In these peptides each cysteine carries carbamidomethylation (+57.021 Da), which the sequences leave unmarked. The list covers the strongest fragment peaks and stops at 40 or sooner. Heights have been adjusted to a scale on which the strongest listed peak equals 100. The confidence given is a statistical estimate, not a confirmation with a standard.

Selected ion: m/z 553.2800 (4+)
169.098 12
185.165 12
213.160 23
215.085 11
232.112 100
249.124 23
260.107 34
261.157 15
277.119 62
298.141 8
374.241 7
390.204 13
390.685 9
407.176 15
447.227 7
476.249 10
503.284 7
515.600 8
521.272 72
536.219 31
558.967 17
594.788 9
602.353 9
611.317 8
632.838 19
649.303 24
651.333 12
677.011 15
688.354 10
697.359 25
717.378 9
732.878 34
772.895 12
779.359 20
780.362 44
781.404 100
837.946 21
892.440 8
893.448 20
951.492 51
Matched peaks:
  261.157 y2
  374.241 y3
  503.284 y4
  602.353 y5
  717.378 y6
  951.492 y8
  476.249 y8²⁺
  632.838 y11²⁺
  697.359 y12²⁺
  732.878 y13²⁺
  781.404 y14²⁺
  521.272 y14³⁺
  837.946 y15²⁺
  558.967 y15³⁺
  260.107 b2
  407.176 b3
  536.219 b4
  649.303 b5
  688.354 y12-H2O²⁺
  772.895 y14-NH3²⁺
  232.112 a2
  169.098 internal PA
  249.124 internal FE-CO
  277.119 internal FE
  298.141 internal PAE
  390.204 internal FEL
  611.317 internal PAENAK
Putative peptide: CVFELPAENAKPHDVEINK [0.99]
Theoretical neutral mass: 2209.0838 Da | Error: +3.2 ppm | Explained intensity: 79% | Backbone bonds with an ion: 13 of 18 | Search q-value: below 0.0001 | Protein: Vesicle-associated membrane protein, associated protein B and C (Vapb, A0A3L7HJ29) | Location: 121-139 | Taxon: Cricetulus griseus | Precursor neutral mass: 2209.091 Da

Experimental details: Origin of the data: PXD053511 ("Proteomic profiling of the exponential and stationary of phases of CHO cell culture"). Taxon: Cricetulus griseus. Experimental condition: strain: CHO-K1GS (non-antibody producing); material: cell pellet; medium: CD FortiCHO with 4 mM L-glutamine; treatment: cycloheximide before harvest; dose: 100 µg/ml for 5 min; time: 96 h (exponential phase). Digestion of the proteins employed trypsin. Instrument and fragmentation method: Orbitrap Eclipse, HCD.